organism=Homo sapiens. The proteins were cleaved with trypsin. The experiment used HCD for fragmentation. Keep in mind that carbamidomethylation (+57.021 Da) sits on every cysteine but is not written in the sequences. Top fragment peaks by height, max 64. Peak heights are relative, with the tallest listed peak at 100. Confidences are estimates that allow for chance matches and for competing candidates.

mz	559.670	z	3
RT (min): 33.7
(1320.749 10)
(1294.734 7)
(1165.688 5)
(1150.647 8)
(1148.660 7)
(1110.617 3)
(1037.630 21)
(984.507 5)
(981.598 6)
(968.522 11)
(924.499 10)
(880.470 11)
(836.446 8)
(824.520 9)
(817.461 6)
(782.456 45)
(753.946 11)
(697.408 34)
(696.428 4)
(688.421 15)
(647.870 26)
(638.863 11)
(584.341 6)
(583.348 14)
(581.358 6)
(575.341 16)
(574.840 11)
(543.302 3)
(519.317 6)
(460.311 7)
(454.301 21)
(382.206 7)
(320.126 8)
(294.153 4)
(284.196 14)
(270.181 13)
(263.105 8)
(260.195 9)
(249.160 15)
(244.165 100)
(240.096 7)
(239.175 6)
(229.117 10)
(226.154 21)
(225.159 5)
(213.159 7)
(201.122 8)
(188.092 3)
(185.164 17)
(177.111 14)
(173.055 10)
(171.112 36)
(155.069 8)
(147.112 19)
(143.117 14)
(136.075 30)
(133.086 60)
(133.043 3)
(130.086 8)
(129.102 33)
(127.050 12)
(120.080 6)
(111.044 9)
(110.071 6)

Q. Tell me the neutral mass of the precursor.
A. Using (m/z − 1.00728) × 3, the mass is 1675.988 Da.

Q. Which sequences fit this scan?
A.
1. IGLVEQGGVKIEPLPK, probability 99%

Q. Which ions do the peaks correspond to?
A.
ion	m/z
y2	244.165
y15 2+	782.456
b2	171.112
y13 2+	697.408
y1-H2O	129.102
y12 2+	647.870
y4	454.301
y10	1037.630
y2-H2O	226.154
y1	147.112
int. LV-CO	185.164
b3	284.196
y5	583.348
a2	143.117
int. GLV	270.181
y12-H2O 2+	638.863
y14 2+	753.946
y11-NH3 2+	574.840
int. VE	229.117
b13	1320.749
y7	824.520
y1-NH3	130.086
int. VE-CO	201.122
b9-NH3	836.446
int. LV	213.159
y12	1294.734
y11-NH3	1148.660
y10 2+	519.317
y11	1165.688
y6	696.428

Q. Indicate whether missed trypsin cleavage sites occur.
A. 1; cleavage was missed after K10.

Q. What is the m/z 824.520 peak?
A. The signal at m/z 824.520 corresponds to y7, namely the last 7 residues (KIEPLPK), charge 1+.

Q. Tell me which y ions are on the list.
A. y1, y2, y4, y5, y6, y7, y10, y11, y12, y13, y14 and y15.